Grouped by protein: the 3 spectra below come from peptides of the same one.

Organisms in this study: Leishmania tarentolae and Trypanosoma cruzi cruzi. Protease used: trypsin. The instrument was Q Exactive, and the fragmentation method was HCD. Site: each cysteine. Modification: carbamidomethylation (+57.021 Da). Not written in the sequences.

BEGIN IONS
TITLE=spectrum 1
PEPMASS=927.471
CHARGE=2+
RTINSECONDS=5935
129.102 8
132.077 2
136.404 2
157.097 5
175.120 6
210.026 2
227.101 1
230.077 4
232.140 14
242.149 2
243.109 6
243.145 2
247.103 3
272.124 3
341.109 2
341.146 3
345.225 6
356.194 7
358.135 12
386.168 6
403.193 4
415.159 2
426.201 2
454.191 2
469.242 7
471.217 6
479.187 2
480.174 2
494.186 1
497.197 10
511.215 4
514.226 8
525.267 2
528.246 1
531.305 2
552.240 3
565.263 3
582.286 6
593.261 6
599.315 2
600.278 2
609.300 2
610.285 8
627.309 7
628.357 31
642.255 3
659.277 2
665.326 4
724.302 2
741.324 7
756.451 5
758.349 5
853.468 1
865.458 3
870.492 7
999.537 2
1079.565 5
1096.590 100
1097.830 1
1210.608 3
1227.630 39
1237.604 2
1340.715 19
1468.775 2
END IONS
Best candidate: GVDNQLMPENKPWLGR (almost certain, 99%)
Annotated peaks: 129.102 a(2) | 157.097 b(2) | 175.120 y(1) | 227.101 int(PE) | 230.077 int(DN) | 232.140 y(2) | 242.149 int(QL) | 243.109 int(NQ) | 243.145 int(NK) | 272.124 b(3) | 341.146 int(PEN) | 345.225 y(3) | 356.194 int(NQL) | 358.135 int(DNQ) | 386.168 b(4) | 469.242 int(PENK) | 471.217 int(DNQL) | 497.197 b(5)-NH3 | 514.226 b(5) | 531.305 y(4) | 599.315 a(6) | 609.300 b(6)-H2O | 610.285 b(6)-NH3 | 627.309 b(6) | 628.357 y(5) | 741.324 b(7)-NH3 | 756.451 y(6) | 758.349 b(7) | 853.468 y(7)-NH3 | 870.492 y(7) | 999.537 y(8) | 1079.565 y(9)-NH3 | 1096.590 y(9) | 1210.608 y(10)-NH3 | 1227.630 y(10) | 1340.715 y(11) | 1468.775 y(12)

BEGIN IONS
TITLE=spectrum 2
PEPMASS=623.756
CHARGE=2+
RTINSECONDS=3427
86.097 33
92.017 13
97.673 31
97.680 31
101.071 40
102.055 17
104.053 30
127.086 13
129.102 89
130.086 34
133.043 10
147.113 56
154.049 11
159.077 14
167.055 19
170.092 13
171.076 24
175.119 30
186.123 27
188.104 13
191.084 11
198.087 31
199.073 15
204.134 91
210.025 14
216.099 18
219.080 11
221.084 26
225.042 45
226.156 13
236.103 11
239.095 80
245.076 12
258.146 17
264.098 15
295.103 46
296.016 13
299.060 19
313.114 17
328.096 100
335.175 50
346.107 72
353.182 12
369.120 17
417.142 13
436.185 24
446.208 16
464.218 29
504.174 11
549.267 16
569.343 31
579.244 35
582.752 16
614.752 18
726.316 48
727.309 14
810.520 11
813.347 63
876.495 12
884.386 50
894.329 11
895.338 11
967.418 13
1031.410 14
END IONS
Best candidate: QSM[+15.9949]ASFDEMGK (almost certain, 99%)
Annotated peaks: 101.071 a(1) | 102.055 Imm-E | 104.053 Imm-M | 129.102 y(1)-H2O | 130.086 y(1)-NH3 | 147.113 y(1) | 159.077 int(AS) | 186.123 y(2)-H2O | 188.104 a(2) | 191.084 int(M[+15.9949]A-CO) | 198.087 b(2)-H2O | 199.073 b(2)-NH3 | 204.134 y(2) | 216.099 b(2) | 219.080 int(M[+15.9949]A) | 245.076 int(DE) | 335.175 y(3) | 346.107 b(3)-NH3 | 417.142 b(4)-NH3 | 446.208 y(4)-H2O | 464.218 y(4) | 504.174 b(5)-NH3 | 579.244 y(5) | 614.752 parent-H2O^2 | 726.316 y(6) | 813.347 y(7) | 884.386 y(8) | 894.329 b(8)-H2O | 895.338 b(8)-H2O isotope | 967.418 y(9)-CH4SO | 1031.410 y(9)
Probable second peptide in the scan: RLALDKLCEK (2+, m/z 623.35): 436.185 y(3) | 549.267 y(4) | 569.343 b(5) | 810.520 b(7)

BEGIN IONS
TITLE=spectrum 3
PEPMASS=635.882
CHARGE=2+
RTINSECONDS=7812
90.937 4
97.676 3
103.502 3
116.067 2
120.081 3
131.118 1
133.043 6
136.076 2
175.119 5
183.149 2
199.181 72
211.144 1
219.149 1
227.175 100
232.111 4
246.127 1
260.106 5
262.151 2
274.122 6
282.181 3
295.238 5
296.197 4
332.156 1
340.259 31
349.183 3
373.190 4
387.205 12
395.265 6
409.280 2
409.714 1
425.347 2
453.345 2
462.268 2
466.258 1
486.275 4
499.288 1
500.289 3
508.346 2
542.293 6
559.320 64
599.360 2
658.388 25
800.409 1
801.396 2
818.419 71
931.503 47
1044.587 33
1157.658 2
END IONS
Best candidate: LLLLCVPLSSR (almost certain, 99%)
Annotated peaks: 133.043 Imm-C(cam) | 175.119 y(1) | 183.149 int(PL-CO) | 199.181 a(2) | 211.144 int(PL) | 227.175 b(2) | 232.111 int(CV-CO) | 246.127 int(LC-CO) | 260.106 int(CV) | 262.151 y(2) | 274.122 int(LC) | 332.156 y(3)-NH3 | 340.259 b(3) | 349.183 y(3) | 373.190 int(LCV) | 387.205 int(LLC) | 409.714 y(7)^2 | 425.347 a(4) | 453.345 b(4) | 462.268 y(4) | 466.258 y(8)^2 | 486.275 int(LLCV) | 500.289 int(LLLC) | 542.293 y(5)-NH3 | 559.320 y(5) | 658.388 y(6) | 800.409 y(7)-H2O | 801.396 y(7)-NH3 | 818.419 y(7) | 931.503 y(8) | 1044.587 y(9)

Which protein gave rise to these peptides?
Uncharacterized protein (LtaPh_2822600, A0A640KM97, Leishmania tarentolae).

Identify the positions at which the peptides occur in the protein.
LLLLCVPLSSR (167-177), GVDNQLMPENKPWLGR (276-291), QSMASFDEMGK (306-316).

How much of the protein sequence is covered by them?
Covered: 38 of 330 residues = 12%.